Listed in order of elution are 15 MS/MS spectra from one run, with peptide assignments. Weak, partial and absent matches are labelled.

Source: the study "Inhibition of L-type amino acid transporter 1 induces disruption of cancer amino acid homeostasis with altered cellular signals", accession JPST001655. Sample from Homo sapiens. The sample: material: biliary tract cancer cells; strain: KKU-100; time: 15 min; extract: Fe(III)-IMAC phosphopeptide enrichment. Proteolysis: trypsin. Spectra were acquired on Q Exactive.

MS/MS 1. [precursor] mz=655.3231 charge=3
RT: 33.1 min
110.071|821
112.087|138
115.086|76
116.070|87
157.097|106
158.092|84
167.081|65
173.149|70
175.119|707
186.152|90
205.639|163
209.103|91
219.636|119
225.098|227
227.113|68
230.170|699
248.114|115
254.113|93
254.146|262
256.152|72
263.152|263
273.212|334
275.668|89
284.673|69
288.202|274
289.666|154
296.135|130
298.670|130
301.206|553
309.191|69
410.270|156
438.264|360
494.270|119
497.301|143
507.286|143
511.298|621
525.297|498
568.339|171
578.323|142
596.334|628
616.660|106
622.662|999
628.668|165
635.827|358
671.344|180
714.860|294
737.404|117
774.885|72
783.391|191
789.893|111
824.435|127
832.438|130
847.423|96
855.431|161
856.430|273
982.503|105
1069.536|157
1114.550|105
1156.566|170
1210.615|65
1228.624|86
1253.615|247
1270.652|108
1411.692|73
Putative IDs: {"[TMT6plex]-AHSAPSSGTSSRPGS[Phospho]IR": "85%", "something unlisted": "15%"}
PTMs: a TMT 6/10/11-plex tag on the N-terminus and phosphorylation on S15
Marked peaks: 110.071 (imm(H)), 112.087 (imm(R-NH3)), 158.092 (y(1)-NH3), 175.119 (y(1)), 219.636 (b(2)²⁺), 225.098 (internal HS), 230.170 (intact tag), 254.146 (b(3)-H2O²⁺), 256.152 (y(5)-H3PO4²⁺), 263.152 (b(3)²⁺), 273.212 (a(1)), 288.202 (y(2)), 289.666 (b(4)-H2O²⁺), 296.135 (y(5)-H2O²⁺), 298.670 (b(4)²⁺), 301.206 (b(1)), 410.270 (a(2)), 438.264 (b(2)), 497.301 (a(3)), 507.286 (b(3)-H2O), 511.298 (y(5)-H3PO4), 525.297 (b(3)), 568.339 (a(4)), 578.323 (b(4)-H2O), 596.334 (b(4)), 622.662 (p-H3PO4³⁺), 635.827 (y(13)-H3PO4²⁺), 671.344 (y(14)-H3PO4²⁺), 714.860 (y(15)-H3PO4²⁺), 783.391 (y(16)-H3PO4²⁺), 789.893 (b(15)-H3PO4²⁺), 1270.652 (y(13)-H3PO4)

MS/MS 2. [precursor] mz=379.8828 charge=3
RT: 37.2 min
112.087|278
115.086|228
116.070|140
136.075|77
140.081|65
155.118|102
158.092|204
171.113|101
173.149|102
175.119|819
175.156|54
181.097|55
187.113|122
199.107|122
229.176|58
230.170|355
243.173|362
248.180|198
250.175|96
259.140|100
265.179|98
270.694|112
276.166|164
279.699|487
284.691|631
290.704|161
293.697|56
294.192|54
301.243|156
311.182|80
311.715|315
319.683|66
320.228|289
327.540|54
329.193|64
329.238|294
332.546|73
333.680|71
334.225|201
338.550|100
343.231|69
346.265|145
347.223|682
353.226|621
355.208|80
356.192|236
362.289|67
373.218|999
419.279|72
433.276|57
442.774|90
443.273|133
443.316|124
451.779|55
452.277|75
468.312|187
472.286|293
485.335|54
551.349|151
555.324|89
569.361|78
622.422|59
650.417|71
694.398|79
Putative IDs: {"[TMT6plex]-VRT[Phospho]VPTR": "99%"}
PTMs: a TMT 6/10/11-plex tag on the N-terminus and phosphorylation on T3
Marked peaks: 112.087 (imm(R-NH3)), 158.092 (y(1)-NH3), 171.113 (internal PT-CO), 175.119 (y(1)), 181.097 (internal PT-H2O), 187.113 (y(3)²⁺), 199.107 (internal PT), 230.170 (intact tag), 243.173 (b(2)²⁺), 259.140 (y(2)-NH3), 276.166 (y(2)), 284.691 (b(3)-H3PO4²⁺), 301.243 (a(1)), 329.238 (b(1)), 333.680 (b(3)²⁺), 334.225 (b(4)-H3PO4²⁺), 347.223 (p-H3PO4³⁺), 355.208 (y(3)-H2O), 356.192 (y(3)-NH3), 373.218 (y(3)), 433.276 (b(6)-H3PO4²⁺), 468.312 (b(2)-NH3), 472.286 (y(4)), 485.335 (b(2)), 555.324 (y(5)-H3PO4)

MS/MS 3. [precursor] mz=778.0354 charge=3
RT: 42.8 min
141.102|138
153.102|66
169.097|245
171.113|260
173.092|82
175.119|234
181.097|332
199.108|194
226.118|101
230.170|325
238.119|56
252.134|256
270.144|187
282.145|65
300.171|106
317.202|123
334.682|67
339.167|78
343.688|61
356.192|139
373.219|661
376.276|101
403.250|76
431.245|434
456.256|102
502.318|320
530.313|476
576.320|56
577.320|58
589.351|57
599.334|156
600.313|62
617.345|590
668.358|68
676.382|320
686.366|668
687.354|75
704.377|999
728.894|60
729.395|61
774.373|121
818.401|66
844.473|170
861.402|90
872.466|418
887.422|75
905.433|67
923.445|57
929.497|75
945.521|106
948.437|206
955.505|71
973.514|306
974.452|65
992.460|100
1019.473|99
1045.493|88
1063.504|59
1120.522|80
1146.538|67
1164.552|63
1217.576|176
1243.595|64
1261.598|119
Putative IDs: {"[TMT6plex]-SNVSSPATPTASSSSSTT[Phospho]PTR": "70%", "[TMT6plex]-SNVSSPATPTASSSS[Phospho]STTPTR": "5%", "[TMT6plex]-SNVSSPATPTASSSSS[Phospho]TTPTR": "5%", "[TMT6plex]-SNVSSPATPTASSS[Phospho]SSTTPTR": "5%"}
Marked peaks (first sequence): 141.102 (internal PA-CO), 169.097 (internal PA), 171.113 (internal TP-CO), 173.092 (internal AT), 175.119 (y(1)), 181.097 (internal TP-H2O), 199.108 (internal TP), 230.170 (intact tag), 252.134 (internal PAT-H2O), 270.144 (internal PAT), 317.202 (b(1)), 356.192 (y(3)-NH3), 373.219 (y(3)), 403.250 (a(2)), 431.245 (b(2)), 456.256 (y(4)-H3PO4), 502.318 (a(3)), 530.313 (b(3)), 589.351 (a(4)), 599.334 (b(4)-H2O), 600.313 (b(4)-NH3), 617.345 (b(4)), 676.382 (a(5)), 686.366 (b(5)-H2O), 687.354 (b(5)-NH3), 704.377 (b(5)), 818.401 (y(8)-H3PO4), 844.473 (a(7)), 872.466 (b(7)), 905.433 (y(9)-H3PO4), 945.521 (a(8)), 955.505 (b(8)-H2O), 973.514 (b(8)), 992.460 (y(10)-H3PO4), 1063.504 (y(11)-H3PO4), 1164.552 (y(12)-H3PO4), 1261.598 (y(13)-H3PO4)

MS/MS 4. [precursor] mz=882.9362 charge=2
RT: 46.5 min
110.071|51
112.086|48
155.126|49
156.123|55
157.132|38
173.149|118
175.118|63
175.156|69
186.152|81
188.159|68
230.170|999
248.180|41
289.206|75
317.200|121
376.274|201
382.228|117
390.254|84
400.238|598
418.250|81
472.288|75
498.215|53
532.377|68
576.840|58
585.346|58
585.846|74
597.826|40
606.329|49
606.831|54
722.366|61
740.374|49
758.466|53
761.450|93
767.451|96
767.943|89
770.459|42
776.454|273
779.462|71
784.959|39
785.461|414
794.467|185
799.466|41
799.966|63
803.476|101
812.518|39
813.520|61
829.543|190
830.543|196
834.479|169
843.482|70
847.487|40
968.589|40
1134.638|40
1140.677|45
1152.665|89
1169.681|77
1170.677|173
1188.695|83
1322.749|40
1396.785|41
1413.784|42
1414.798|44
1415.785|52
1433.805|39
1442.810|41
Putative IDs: {"[TMT6plex]-ST[Phospho]PSSS[Phospho]PSLRK[TMT6plex]": "45%", "[TMT6plex]-ST[Phospho]PS[Phospho]SSPSLRK[TMT6plex]": "35%", "[TMT6plex]-ST[Phospho]PSS[Phospho]SPSLRK[TMT6plex]": "20%"}
Marked peaks (first sequence): 112.086 (imm(R-NH3)), 230.170 (intact tag), 289.206 (a(1)), 317.200 (b(1)), 376.274 (y(1)), 400.238 (b(2)-H3PO4), 498.215 (b(2)), 532.377 (y(2)), 585.346 (y(9)-H3PO4²⁺), 585.846 (y(9)-H3PO4²⁺ 13C), 812.518 (y(5)-NH3), 829.543 (y(5)), 830.543 (y(5) 13C), 1169.681 (y(9)-H3PO4)

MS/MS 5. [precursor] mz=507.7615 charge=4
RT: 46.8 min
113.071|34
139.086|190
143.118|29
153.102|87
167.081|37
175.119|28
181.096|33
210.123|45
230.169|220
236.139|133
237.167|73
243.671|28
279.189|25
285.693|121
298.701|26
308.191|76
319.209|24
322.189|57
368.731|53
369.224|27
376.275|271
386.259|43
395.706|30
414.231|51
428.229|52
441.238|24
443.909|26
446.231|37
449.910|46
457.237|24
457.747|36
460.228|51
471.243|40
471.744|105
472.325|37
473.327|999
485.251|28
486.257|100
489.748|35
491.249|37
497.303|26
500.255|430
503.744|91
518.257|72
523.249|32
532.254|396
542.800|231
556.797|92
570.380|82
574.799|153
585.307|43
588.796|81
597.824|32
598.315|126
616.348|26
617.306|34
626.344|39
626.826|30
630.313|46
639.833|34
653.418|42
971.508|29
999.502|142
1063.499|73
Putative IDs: {"[TMT6plex]-RQEM[Oxidation]ESGITT[Phospho]PPK[TMT6plex]": "70%", "[TMT6plex]-RQEM[Oxidation]ESGIT[Phospho]TPPK[TMT6plex]": "30%"}
Marked peaks (first sequence): 230.169 (intact tag), 237.167 (y(2)²⁺), 285.693 (y(3)²⁺), 322.189 (b(3)²⁺), 376.275 (y(1)), 395.706 (b(4)²⁺), 460.228 (b(5)²⁺), 473.327 (y(2)), 497.303 (b(2)-NH3), 503.744 (b(6)²⁺), 523.249 (b(7)-H2O²⁺), 532.254 (b(7)²⁺), 570.380 (y(3)), 588.796 (b(8)²⁺), 626.344 (b(3)-NH3), 630.313 (b(9)-H2O²⁺), 653.418 (y(4)-H3PO4), 999.502 (b(7)-CH4SO), 1063.499 (b(7))

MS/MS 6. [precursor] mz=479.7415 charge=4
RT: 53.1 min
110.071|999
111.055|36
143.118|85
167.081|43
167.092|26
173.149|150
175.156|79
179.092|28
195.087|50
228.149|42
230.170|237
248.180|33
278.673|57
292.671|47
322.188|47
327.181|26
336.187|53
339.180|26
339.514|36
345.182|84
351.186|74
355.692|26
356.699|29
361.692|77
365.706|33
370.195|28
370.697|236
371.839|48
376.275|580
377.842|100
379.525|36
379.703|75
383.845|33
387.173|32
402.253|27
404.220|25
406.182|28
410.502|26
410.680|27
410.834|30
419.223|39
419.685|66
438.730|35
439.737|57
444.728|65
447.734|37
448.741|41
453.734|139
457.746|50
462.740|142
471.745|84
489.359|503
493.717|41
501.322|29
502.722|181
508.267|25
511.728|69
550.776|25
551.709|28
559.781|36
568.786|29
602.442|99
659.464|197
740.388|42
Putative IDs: {"[TMT6plex]-S[Phospho]RESS[Phospho]PSHGLLK[TMT6plex]": "75%", "[TMT6plex]-S[Phospho]RESSPS[Phospho]HGLLK[TMT6plex]": "20%"}
Marked peaks (first sequence): 110.071 (imm(H)), 167.092 (internal HG-CO), 195.087 (internal HG), 228.149 (b(2)-H3PO4²⁺), 230.170 (intact tag), 292.671 (b(3)-H3PO4²⁺), 336.187 (b(4)-H3PO4²⁺), 376.275 (y(1)), 419.685 (b(5)-H3PO4²⁺), 489.359 (y(2)), 511.728 (b(7)-H3PO4²⁺), 551.709 (b(7)-H2O²⁺), 602.442 (y(3)), 659.464 (y(4))

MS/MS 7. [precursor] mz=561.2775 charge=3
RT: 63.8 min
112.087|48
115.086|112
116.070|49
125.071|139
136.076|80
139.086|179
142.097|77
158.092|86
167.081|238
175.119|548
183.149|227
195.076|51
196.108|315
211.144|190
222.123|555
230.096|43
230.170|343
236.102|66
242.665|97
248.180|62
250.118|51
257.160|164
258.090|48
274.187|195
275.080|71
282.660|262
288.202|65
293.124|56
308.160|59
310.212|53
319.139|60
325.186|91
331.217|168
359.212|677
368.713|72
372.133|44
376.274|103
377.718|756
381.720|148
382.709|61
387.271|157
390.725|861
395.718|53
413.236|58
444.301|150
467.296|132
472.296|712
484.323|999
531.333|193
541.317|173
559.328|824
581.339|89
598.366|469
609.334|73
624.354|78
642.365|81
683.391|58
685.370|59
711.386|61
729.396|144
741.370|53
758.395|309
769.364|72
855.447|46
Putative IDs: {"[TMT6plex]-ELSTS[Phospho]PC[Carbamidomethyl]NPIVR": "90%", "[TMT6plex]-ELST[Phospho]SPC[Carbamidomethyl]NPIVR": "10%"}
PTMs: a TMT 6/10/11-plex tag on the N-terminus, phosphorylation on S5 and carbamidomethylation on C7
Marked peaks (first sequence): 112.087 (imm(R-NH3)), 158.092 (y(1)-NH3), 175.119 (y(1)), 183.149 (internal PI-CO), 211.144 (internal PI), 230.096 (internal PC[Carbamidomethyl]-CO), 230.170 (intact tag), 242.665 (y(4)²⁺), 257.160 (y(2)-NH3), 258.090 (internal PC[Carbamidomethyl]), 274.187 (y(2)), 275.080 (internal C[Carbamidomethyl]N), 310.212 (internal PIV), 325.186 (internal NPI), 331.217 (a(1)), 359.212 (b(1)), 372.133 (internal PC[Carbamidomethyl]N), 387.271 (y(3)), 444.301 (a(2)), 467.296 (y(4)-NH3), 472.296 (b(2)), 484.323 (y(4)), 531.333 (a(3)), 541.317 (b(3)-H2O), 559.328 (b(3)), 581.339 (y(5)-NH3), 598.366 (y(5)), 642.365 (b(4)-H2O), 729.396 (b(5)-H3PO4), 741.370 (y(6)-NH3), 758.395 (y(6)), 855.447 (y(7))

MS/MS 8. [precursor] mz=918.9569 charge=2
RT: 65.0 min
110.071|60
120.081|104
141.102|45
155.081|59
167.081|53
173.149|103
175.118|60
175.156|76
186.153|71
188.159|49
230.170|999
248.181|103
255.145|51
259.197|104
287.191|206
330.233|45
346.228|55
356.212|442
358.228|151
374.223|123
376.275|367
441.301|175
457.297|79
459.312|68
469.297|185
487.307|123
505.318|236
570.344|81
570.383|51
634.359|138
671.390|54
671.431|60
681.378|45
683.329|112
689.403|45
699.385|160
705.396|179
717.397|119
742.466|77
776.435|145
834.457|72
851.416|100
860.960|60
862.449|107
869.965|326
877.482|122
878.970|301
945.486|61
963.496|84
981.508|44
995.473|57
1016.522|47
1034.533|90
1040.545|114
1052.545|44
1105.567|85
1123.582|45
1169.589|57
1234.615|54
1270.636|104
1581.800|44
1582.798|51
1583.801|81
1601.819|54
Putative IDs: {"[TMT6plex]-GS[Phospho]ITEYTAAEEK[TMT6plex]": "80%", "[TMT6plex]-GSIT[Phospho]EYTAAEEK[TMT6plex]": "15%"}
Marked peaks (first sequence): 230.170 (intact tag), 259.197 (a(1)), 287.191 (b(1)), 356.212 (b(2)-H3PO4), 376.275 (y(1)), 469.297 (b(3)-H3PO4), 487.307 (y(2)-H2O), 505.318 (y(2)), 570.344 (b(4)-H3PO4), 634.359 (y(3)), 699.385 (b(5)-H3PO4), 705.396 (y(4)), 776.435 (y(5)), 862.449 (b(6)-H3PO4), 869.965 (p-H3PO4²⁺), 877.482 (y(6)), 963.496 (b(7)-H3PO4), 1034.533 (b(8)-H3PO4), 1040.545 (y(7)), 1105.567 (b(9)-H3PO4), 1169.589 (y(8)), 1234.615 (b(10)-H3PO4), 1270.636 (y(9))

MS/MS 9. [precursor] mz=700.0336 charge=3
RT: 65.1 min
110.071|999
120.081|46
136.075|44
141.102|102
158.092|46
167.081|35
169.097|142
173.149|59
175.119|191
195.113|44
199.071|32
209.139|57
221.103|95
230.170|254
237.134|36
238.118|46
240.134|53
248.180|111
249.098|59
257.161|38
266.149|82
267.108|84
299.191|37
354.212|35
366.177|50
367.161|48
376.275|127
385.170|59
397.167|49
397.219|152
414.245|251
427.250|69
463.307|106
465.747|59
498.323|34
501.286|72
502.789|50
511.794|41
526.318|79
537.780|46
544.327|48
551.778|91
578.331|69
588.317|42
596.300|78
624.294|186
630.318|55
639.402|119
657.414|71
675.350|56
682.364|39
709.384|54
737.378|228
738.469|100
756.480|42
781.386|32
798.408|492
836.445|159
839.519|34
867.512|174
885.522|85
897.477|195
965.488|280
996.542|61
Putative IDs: {"[TMT6plex]-S[Phospho]QVLVEHVVPASEPAAR": "99%"}
PTMs: a TMT 6/10/11-plex tag on the N-terminus and phosphorylation on S1
Marked peaks: 110.071 (imm(H)), 141.102 (internal PA-CO), 158.092 (y(1)-NH3), 169.097 (internal PA), 175.119 (y(1)), 209.139 (internal HV-CO), 230.170 (intact tag), 237.134 (internal HV), 240.134 (internal PAA), 249.098 (internal EH-H2O), 267.108 (internal EH), 366.177 (internal VEH), 385.170 (internal PASE), 397.167 (b(1)), 397.219 (y(4)-NH3), 414.245 (y(4)), 427.250 (b(2)-H3PO4), 502.789 (b(7)-H3PO4²⁺), 526.318 (b(3)-H3PO4), 551.778 (b(7)²⁺), 596.300 (a(3)), 624.294 (b(3)), 630.318 (y(6)), 639.402 (b(4)-H3PO4), 709.384 (a(4)), 737.378 (b(4)), 738.469 (b(5)-H3PO4), 781.386 (y(8)-NH3), 798.408 (y(8)), 836.445 (b(5)), 867.512 (b(6)-H3PO4), 897.477 (y(9)), 965.488 (b(6)), 996.542 (y(10))

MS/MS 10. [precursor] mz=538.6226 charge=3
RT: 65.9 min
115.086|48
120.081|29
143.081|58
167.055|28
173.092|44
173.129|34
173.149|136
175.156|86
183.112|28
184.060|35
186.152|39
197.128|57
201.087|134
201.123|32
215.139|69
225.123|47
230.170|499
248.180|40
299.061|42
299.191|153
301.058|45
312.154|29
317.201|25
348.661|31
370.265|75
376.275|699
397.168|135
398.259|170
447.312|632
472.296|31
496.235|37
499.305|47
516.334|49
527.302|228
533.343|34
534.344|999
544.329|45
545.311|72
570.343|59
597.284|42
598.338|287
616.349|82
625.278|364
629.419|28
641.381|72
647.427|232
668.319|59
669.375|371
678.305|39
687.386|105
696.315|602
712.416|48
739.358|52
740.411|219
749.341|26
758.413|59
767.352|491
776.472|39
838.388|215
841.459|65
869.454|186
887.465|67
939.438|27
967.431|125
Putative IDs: {"[TMT6plex]-S[Phospho]VEAAAELSAK[TMT6plex]": "99%"}
PTMs: a TMT 6/10/11-plex tag on the N-terminus, phosphorylation on S1 and a TMT 6/10/11-plex tag on K11
Marked peaks: 115.086 (internal AA-CO), 143.081 (internal AA), 173.092 (internal EA-CO), 173.129 (internal LS-CO), 183.112 (internal LS-H2O), 201.087 (internal EA), 201.123 (internal LS), 230.170 (intact tag), 376.275 (y(1)), 397.168 (b(1)), 398.259 (b(2)-H3PO4), 447.312 (y(2)), 496.235 (b(2)), 516.334 (y(3)-H2O), 527.302 (b(3)-H3PO4), 534.344 (y(3)), 597.284 (a(3)), 598.338 (b(4)-H3PO4), 625.278 (b(3)), 629.419 (y(4)-H2O), 647.427 (y(4)), 668.319 (a(4)), 669.375 (b(5)-H3PO4), 678.305 (b(4)-H2O), 696.315 (b(4)), 739.358 (a(5)), 740.411 (b(6)-H3PO4), 749.341 (b(5)-H2O), 767.352 (b(5)), 776.472 (y(5)), 838.388 (b(6)), 869.454 (b(7)-H3PO4), 939.438 (a(7)), 967.431 (b(7))

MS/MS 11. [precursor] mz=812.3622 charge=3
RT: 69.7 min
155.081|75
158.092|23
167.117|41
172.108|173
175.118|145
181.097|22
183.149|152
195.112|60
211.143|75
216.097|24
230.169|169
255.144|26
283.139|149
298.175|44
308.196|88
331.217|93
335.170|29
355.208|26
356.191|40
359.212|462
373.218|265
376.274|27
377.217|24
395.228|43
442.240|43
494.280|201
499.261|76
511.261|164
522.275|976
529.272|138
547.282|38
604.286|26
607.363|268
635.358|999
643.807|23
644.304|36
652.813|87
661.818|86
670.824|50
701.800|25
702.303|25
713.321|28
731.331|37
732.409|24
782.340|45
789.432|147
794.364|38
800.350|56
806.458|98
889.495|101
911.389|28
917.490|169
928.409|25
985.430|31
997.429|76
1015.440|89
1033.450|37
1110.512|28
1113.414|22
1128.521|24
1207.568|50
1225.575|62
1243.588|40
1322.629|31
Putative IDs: {"[TMT6plex]-EYIPGQPPLSQS[Phospho]SDSS[Phospho]PTR": "65%", "[TMT6plex]-EYIPGQPPLS[Phospho]QSSDSS[Phospho]PTR": "25%"}
Marked peaks (first sequence): 155.081 (internal PG), 158.092 (y(1)-NH3), 167.117 (internal PP-CO), 175.118 (y(1)), 183.149 (internal IP-CO), 195.112 (internal PP), 211.143 (internal IP), 216.097 (internal SQ), 230.169 (intact tag), 283.139 (internal PGQ), 298.175 (internal PLS), 308.196 (internal PPL), 331.217 (a(1)), 355.208 (y(3)-H2O), 356.191 (y(3)-NH3), 359.212 (b(1)), 373.218 (y(3)), 395.228 (internal PPLS), 442.240 (y(4)-H3PO4), 494.280 (a(2)), 522.275 (b(2)), 529.272 (y(5)-H3PO4), 607.363 (a(3)), 635.358 (b(3)), 644.304 (y(6)-H3PO4), 731.331 (y(7)-H3PO4), 732.409 (b(4)), 789.432 (b(5)), 889.495 (a(6)), 917.490 (b(6)), 1113.414 (y(10)-H3PO4)

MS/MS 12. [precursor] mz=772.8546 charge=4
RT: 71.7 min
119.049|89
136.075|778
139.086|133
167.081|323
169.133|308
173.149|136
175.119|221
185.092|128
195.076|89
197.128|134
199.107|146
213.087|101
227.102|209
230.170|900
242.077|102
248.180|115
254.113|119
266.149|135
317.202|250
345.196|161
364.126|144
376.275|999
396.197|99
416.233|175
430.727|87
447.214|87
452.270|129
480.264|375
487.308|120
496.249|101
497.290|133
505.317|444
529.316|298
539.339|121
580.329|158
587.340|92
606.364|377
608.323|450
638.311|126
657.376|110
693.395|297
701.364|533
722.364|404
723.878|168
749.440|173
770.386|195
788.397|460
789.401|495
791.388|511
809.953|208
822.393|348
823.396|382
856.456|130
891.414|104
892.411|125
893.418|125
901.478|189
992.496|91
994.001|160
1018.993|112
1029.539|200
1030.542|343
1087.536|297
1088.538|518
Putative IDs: {"[TMT6plex]-SYQNS[Phospho]PSS[Phospho]DDGIRPLPEYSTEK[TMT6plex]": "50%", "[TMT6plex]-SYQNS[Phospho]PS[Phospho]SDDGIRPLPEYSTEK[TMT6plex]": "45%"}
Marked peaks (first sequence): 136.075 (imm(Y)), 230.170 (intact tag), 317.202 (b(1)), 376.275 (y(1)), 452.270 (a(2)), 480.264 (b(2)), 487.308 (y(2)-H2O), 505.317 (y(2)), 580.329 (a(3)), 606.364 (y(3)), 608.323 (b(3)), 693.395 (y(4)), 722.364 (b(4)), 791.388 (b(5)-H3PO4), 809.953 (y(12)²⁺), 856.456 (y(5))

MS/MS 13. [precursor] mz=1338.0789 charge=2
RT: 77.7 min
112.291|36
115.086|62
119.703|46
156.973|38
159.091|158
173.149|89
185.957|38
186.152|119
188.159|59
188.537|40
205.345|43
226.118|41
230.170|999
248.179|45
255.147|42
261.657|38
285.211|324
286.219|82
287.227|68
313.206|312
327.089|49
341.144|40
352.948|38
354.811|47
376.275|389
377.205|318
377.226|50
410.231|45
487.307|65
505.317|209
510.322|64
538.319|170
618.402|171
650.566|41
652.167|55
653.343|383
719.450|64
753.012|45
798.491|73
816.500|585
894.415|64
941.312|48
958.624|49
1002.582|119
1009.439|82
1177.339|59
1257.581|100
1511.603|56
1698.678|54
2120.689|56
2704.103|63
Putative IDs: {"[TMT6plex]-M[Oxidation]PQDGS[Phospho]DDEDEEWPTLEK[TMT6plex]": "90%"}
PTMs: a TMT 6/10/11-plex tag on the N-terminus, oxidation on M1, phosphorylation on S6 and a TMT 6/10/11-plex tag on K18
Marked peaks: 159.091 (imm(W)), 230.170 (intact tag), 341.144 (internal PQD), 376.275 (y(1)), 377.205 (b(1)), 487.307 (y(2)-H2O), 505.317 (y(2)), 538.319 (b(3)-CH4SO), 618.402 (y(3)), 653.343 (b(4)-CH4SO), 719.450 (y(4)), 798.491 (y(5)-H2O), 816.500 (y(5)), 1002.582 (y(6))

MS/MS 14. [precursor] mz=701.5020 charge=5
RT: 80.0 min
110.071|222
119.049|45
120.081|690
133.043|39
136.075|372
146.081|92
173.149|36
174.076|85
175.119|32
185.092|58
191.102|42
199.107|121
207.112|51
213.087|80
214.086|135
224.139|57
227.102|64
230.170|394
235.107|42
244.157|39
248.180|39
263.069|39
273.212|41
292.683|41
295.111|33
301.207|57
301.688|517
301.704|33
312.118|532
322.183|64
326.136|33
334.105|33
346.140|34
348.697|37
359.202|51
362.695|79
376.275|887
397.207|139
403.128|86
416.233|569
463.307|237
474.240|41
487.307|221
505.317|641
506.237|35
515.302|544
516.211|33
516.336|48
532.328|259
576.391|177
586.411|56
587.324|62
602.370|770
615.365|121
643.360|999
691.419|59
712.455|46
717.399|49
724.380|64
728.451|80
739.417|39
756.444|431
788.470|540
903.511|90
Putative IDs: {"[TMT6plex]-ADVQLFM[Oxidation]DDDSYSHHS[Phospho]GLEY[Phospho]ADPEK[TMT6plex]": "15%", "[TMT6plex]-ADVQLFM[Oxidation]DDDS[Phospho]YSHHSGLEY[Phospho]ADPEK[TMT6plex]": "15%", "[TMT6plex]-ADVQLFM[Oxidation]DDDS[Phospho]YSHHS[Phospho]GLEYADPEK[TMT6plex]": "10%", "[TMT6plex]-ADVQLFM[Oxidation]DDDSYS[Phospho]HHSGLEY[Phospho]ADPEK[TMT6plex]": "10%", "something unlisted": "50%"}
Marked peaks (first sequence): 110.071 (imm(H)), 120.081 (imm(F)), 136.075 (imm(Y)), 185.092 (internal DP-CO), 199.107 (internal PE-CO), 213.087 (internal DP), 227.102 (internal PE), 230.170 (intact tag), 244.157 (y(2)-H2O²⁺), 263.069 (internal M[Oxidation]D), 273.212 (a(1)), 292.683 (y(3)-H2O²⁺), 295.111 (internal FM[Oxidation]), 301.207 (b(1)), 301.688 (y(3)²⁺), 359.202 (y(4)²⁺), 376.275 (y(1)), 416.233 (b(2)), 487.307 (a(3)), 505.317 (y(2)), 515.302 (b(3)), 602.370 (y(3)), 615.365 (a(4)), 643.360 (b(4)), 717.399 (y(4)), 728.451 (a(5)), 739.417 (b(5)-NH3), 756.444 (b(5)), 903.511 (b(6))

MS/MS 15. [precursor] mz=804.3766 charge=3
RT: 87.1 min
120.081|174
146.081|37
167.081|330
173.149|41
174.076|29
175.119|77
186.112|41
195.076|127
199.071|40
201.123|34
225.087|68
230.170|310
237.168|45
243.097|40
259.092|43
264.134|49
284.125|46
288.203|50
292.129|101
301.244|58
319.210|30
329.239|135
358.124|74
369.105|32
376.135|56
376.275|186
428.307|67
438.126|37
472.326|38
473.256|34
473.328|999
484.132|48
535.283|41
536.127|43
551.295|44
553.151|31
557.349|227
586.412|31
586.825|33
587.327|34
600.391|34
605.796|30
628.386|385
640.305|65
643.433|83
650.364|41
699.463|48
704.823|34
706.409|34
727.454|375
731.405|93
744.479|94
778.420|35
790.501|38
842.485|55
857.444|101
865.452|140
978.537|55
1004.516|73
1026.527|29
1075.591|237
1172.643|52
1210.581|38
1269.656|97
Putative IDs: {"[TMT6plex]-VVEAVNSDS[Phospho]DS[Phospho]EFGIPK[TMT6plex]": "40%", "[TMT6plex]-VVEAVNS[Phospho]DSDS[Phospho]EFGIPK[TMT6plex]": "30%", "[TMT6plex]-VVEAVNS[Phospho]DS[Phospho]DSEFGIPK[TMT6plex]": "25%"}
Marked peaks (first sequence): 120.081 (imm(F)), 230.170 (intact tag), 237.168 (y(2)²⁺), 301.244 (a(1)), 329.239 (b(1)), 376.275 (y(1)), 428.307 (b(2)), 473.328 (y(2)), 557.349 (b(3)), 586.412 (y(3)), 600.391 (a(4)), 628.386 (b(4)), 643.433 (y(4)), 699.463 (a(5)), 727.454 (b(5)), 790.501 (y(5)), 1026.527 (b(8)-NH3)